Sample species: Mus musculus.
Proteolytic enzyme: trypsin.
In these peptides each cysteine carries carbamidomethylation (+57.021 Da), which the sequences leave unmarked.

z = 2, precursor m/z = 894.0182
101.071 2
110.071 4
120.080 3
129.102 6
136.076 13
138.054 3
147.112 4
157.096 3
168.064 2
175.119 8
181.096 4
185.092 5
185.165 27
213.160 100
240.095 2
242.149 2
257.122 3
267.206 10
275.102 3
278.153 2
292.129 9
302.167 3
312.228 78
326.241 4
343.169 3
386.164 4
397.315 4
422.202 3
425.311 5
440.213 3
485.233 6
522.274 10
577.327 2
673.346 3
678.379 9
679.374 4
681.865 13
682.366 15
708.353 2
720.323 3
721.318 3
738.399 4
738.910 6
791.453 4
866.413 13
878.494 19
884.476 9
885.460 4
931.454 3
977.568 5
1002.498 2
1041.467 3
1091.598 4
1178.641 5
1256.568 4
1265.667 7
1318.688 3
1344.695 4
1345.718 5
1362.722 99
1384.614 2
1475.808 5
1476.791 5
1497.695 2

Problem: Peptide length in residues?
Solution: Residue count: 17.

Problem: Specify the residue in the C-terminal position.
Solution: Residue: arginine (R).

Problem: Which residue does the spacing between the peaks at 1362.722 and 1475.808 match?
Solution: The residue mass of leucine or isoleucine (L/I) is 113.084, which matches the gap of 113.086.

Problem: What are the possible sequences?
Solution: VLVIPSSNVSITTSTIR (99%)

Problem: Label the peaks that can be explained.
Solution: 157.10 internal PS-CO, 175.12 y1, 185.09 internal PS, 185.17 a2, 213.16 b2, 312.23 b3, 326.24 internal LVI, 386.16 internal PSSN, 397.32 a4, 425.31 b4, 485.23 internal PSSNV, 577.33 y5, 673.35 y13-NH3++, 678.38 y6, 681.87 y13++, 682.37 y13++ 13C, 738.40 y14++, 791.45 y7, 878.49 y8, 977.57 y9, 1091.60 y10, 1178.64 y11, 1265.67 y12, 1344.70 y13-H2O, 1362.72 y13, 1475.81 y14
Further peaks fit a co-eluting peptide: YQLQSQENFEPFMK [z=2] - 147.11 y1, 278.15 y2, 292.13 b2, 522.27 y4, 1041.47 y8, 1256.57 y10, 1384.61 y11, 1497.70 y12